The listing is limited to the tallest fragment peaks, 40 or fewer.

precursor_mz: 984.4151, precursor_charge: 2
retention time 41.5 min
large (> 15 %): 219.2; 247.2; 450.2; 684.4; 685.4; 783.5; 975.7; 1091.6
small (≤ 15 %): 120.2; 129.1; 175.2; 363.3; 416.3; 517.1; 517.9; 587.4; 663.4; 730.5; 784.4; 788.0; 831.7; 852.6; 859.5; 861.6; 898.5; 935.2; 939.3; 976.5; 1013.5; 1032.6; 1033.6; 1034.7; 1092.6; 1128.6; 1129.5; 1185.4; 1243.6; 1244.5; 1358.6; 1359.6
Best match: VFFDTDDDDDVPHSTSR (very high, 99%)
Theoretical neutral mass: 1966.8181 Da
Error: -1.2 ppm
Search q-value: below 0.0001
Taxon: Mus musculus
Precursor neutral mass: 1966.816 Da
Residues the ladder does not order: T15-S16
Peaks accounted for:
mz,ion
120.2,imm F
175.2,y1
219.2,a2
247.2,b2
363.3,y3
450.2,y4
587.4,y5
684.4,y6
685.4,y6 iso1
730.5,y13(2+)
783.5,y7
784.4,y7 iso1
788.0,y14(2+)
852.6,y15-H2O(2+)
861.6,y15(2+)
898.5,y8
935.2,y16(2+)
975.7,prec-H2O(2+)
1013.5,y9
1128.6,y10
1185.4,b10
1243.6,y11
1244.5,y11 iso1
1358.6,y12
1359.6,y12 iso1

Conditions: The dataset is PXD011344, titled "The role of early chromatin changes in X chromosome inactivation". Sample species: Mus musculus. Conditions of this sample: strain: TX1072 female embryonic stem cell line or derived clone; material: embryonic stem cell nuclear extract; extract: anti-FLAG immunoprecipitation, on-bead digest. Proteolytic enzyme: trypsin. Tandem mass spectra were obtained on Orbitrap Fusion by means of HCD fragmentation. Fragment masses are of low resolution, good to about 0.5 m/z.